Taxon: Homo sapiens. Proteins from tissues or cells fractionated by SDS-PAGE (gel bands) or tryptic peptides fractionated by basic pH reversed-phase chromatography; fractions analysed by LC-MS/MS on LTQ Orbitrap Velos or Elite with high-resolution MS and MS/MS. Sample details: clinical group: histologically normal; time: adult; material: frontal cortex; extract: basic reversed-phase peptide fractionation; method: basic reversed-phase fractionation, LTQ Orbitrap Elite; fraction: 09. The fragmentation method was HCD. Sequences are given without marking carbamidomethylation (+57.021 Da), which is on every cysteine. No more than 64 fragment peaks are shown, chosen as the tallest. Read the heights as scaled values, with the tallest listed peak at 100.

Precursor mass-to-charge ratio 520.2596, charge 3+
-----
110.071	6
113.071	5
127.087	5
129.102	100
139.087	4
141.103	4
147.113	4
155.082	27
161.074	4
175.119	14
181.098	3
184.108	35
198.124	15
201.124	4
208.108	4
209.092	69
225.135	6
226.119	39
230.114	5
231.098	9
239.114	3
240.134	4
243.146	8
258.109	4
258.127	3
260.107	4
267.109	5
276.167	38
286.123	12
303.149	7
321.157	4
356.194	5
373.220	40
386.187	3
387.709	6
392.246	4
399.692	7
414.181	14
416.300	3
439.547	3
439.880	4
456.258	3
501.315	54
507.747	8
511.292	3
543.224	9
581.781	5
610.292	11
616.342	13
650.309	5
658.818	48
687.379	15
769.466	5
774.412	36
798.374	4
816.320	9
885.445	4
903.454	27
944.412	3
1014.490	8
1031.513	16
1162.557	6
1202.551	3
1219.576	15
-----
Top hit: NKPGMQESADKPTR (confidence 0.99)
Modifications: none
Monoisotopic mass: 1557.7569 Da
Error: +0.0 ppm
Explained intensity: 61%
Cleavages seen: 12 of 13
Protein: Protein SCAI (SCAI, Q8N9R8)
Location: 316-329
Taxon: Homo sapiens
Stretches of unproven order: N1-K2
What each peak is:
113.07	b2-H2O 2+
127.09	internal-PG-CO
155.08	internal-PG
175.12	y1
225.14	b2-H2O
226.12	b2-NH3
230.11	internal-QE-CO
243.15	b2
258.11	internal-QE
260.11	internal-MQ
276.17	y2
286.12	internal-PGM
356.19	y3-NH3
373.22	y3
387.71	y7 2+
414.18	internal-PGMQ
439.55	y12 3+
439.88	y12 3+ 13C
501.32	y4
507.75	y9-NH3 2+
543.22	internal-PGMQE
581.78	y10 2+
610.29	y11 2+
616.34	y5
650.31	y12-NH3 2+
658.82	y12 2+
687.38	y6
774.41	y7
885.45	y8-H2O
903.45	y8
1014.49	y9-NH3
1031.51	y9
1162.56	y10
1202.55	y11-NH3
1219.58	y11